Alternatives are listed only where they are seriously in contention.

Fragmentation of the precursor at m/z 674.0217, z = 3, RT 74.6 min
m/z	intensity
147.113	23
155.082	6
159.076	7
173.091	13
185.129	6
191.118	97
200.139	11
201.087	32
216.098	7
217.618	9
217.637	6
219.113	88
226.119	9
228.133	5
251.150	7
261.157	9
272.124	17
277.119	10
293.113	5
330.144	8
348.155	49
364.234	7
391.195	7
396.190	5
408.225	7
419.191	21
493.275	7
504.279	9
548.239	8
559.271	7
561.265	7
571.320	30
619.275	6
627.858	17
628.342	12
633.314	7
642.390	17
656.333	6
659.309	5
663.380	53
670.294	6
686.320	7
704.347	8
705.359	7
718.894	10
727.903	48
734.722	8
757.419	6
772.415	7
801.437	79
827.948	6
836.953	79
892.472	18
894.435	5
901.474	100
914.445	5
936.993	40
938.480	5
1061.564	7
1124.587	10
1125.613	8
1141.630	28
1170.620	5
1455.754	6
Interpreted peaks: {"y1": 147.113, "y5": 504.279, "y6": 633.314, "y7": 704.347, "y11": 1141.630, "y11²⁺": 571.320, "y12²⁺": 627.858, "y13²⁺": 663.380, "y14²⁺": 727.903, "y15²⁺": 801.437, "y16²⁺": 836.953, "y17²⁺": 901.474, "y18²⁺": 936.993, "b2": 219.113, "b3": 348.155, "b4": 419.191, "y14-H2O²⁺": 718.894, "y16-H2O²⁺": 827.948, "y17-H2O²⁺": 892.472, "b3-H2O": 330.144, "a2": 191.118, "a4": 391.195, "internal AE-CO": 173.091, "internal AI": 185.129, "internal AE": 201.087, "internal AEA": 272.124, "internal FE": 277.119}
Likeliest peptide: FAEAFEAIPRALAENSGVK [firm]
Precursor error: +0.4 ppm
Cleavages seen: 12 of 18
Stretches of unproven order: P9-L12, N15-V18

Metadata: Sample from Mus musculus. Sample conditions: strain: NRAS-mutated mouse melanoma cells; material: cultured melanoma cells; medium: HAM F-12 with 10% fetal bovine serum; extract: anti-ARAF immunoprecipitation, on-bead tryptic digest. The digesting enzyme was trypsin. Instrument = Q Exactive HF-X; fragmentation = HCD.